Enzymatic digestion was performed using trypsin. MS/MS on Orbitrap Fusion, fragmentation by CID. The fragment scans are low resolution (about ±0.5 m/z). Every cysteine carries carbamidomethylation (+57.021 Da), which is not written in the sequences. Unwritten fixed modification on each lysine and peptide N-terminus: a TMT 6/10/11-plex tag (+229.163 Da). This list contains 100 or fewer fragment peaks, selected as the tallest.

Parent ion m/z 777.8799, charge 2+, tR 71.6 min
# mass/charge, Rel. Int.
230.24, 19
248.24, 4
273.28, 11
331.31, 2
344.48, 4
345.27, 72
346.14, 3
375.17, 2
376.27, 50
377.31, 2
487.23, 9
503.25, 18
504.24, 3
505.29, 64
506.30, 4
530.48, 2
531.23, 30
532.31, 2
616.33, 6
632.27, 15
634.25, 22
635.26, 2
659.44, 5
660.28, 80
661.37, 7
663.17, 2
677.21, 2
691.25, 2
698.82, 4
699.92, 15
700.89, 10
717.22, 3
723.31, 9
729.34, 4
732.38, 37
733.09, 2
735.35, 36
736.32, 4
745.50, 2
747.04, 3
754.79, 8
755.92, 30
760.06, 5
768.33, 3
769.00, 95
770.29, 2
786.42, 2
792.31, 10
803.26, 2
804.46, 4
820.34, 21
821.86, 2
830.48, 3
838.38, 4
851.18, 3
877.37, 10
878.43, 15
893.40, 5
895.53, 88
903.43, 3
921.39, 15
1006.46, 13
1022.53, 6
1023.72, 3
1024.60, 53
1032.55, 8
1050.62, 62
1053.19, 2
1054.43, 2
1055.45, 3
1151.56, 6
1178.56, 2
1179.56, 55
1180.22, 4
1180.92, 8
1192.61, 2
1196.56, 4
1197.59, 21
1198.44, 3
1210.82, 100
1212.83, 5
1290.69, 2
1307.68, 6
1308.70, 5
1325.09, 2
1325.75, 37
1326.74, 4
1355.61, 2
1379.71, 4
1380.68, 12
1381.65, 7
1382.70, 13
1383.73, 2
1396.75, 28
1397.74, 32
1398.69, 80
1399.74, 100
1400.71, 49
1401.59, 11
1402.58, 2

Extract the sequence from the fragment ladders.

A precursor at m/z 777.8799 with charge 2+ means a neutral mass of 1553.745 Da.

y ions read from the C-terminal end; the starting point is water plus a proton (19.018):
y1 376.27: +357.25 = K(+229.16)
y2 505.29: +129.02 = E
y3 634.25: +128.96 = E
y4 735.35: +101.10 = T
y5 895.53: +160.18 = C(+57.02)
y6 1024.60: +129.07 = E
y7 1210.82: +186.22 = W
Step from the final y ion to the whole peptide (MH+): 343.93 = D with the terminal +229.16

b ions, from the N-terminus, starting at a proton (1.007):
b1 345.27: +344.26 = D with the terminal +229.16
b2 531.23: +185.96 = W
b3 660.28: +129.05 = E
b4 820.34: +160.06 = C(+57.02)
b5 921.39: +101.05 = T
b6 1050.62: +129.23 = E
b7 1179.56: +128.94 = E
The gap from the last b ion to the whole peptide (MH+, less water) is 357.18, which corresponds to K(+229.16)

The peptide matched here is DWECTEEK; its mass is calculated as 1553.744 Da.

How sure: high
Peak labels:
y7	1210.82
precursor-H2O++	769.00
y5	895.53
b3	660.28
b1	345.27
y2	505.29
b6	1050.62
b7	1179.56
y6	1024.60
y1	376.27
y4	735.35
b2	531.23
y3	634.25
b4	820.34
a2	503.25
y5-NH3	878.43
b5	921.39
a3	632.27
y6-H2O	1006.46
y5-H2O	877.37
a4	792.31
y2-H2O	487.23
b6-H2O	1032.55
b3 isotope	661.37
y3-H2O	616.33
a5	893.40
y4 isotope	736.32
y2 isotope	506.30
b5-H2O	903.43
y3 isotope	635.26
y7-H2O	1192.61
b2 isotope	532.31
y1 isotope	377.31